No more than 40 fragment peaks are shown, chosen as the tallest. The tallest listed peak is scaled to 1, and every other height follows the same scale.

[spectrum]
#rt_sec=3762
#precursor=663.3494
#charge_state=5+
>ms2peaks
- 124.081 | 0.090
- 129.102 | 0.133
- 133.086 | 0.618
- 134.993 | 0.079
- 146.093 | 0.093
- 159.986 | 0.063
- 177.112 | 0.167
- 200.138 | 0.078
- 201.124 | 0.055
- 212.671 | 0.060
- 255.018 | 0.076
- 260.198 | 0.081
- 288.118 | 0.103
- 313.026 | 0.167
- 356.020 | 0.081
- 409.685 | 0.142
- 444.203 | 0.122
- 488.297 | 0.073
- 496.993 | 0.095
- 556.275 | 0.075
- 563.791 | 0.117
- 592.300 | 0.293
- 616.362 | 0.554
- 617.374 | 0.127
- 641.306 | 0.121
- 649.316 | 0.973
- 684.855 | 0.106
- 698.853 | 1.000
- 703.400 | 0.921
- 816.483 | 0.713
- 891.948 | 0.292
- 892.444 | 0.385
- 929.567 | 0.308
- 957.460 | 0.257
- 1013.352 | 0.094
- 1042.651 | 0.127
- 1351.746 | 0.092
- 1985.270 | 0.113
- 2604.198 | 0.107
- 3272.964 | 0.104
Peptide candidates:
1. AKFPEHTIMAGNVVTGEMVEELILSGADIIK (good)
Modified residues: none; Chemical formula: C147H242N36O46S2; Calculated monoisotopic mass: 3311.7145 Da; From protein: GMP reductase 1 (GMPR, P36959); Precursor neutral mass: 3311.711 Da; Stretches of unproven order: A1-K2, F3-A10, V14-E17, V19-E21, G26-I29, I30-K31
Peaks accounted for: 129.102 y1-18, 200.138 b2, 201.124 int(VT), 260.198 y2, 288.118 int(TGE), 556.275 b5-17, 563.791 b10(2+), 592.300 b11(2+), 616.362 y6, 649.316 b12(2+), 698.853 b13(2+), 703.400 y7, 816.483 y8, 891.948 b17(2+), 892.444 b17(2+) isotope, 929.567 y9, 957.460 b18(2+), 1042.651 y10

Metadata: The sample was taken from Homo sapiens. Protease for the digest: trypsin. Ion dissociation was performed by HCD.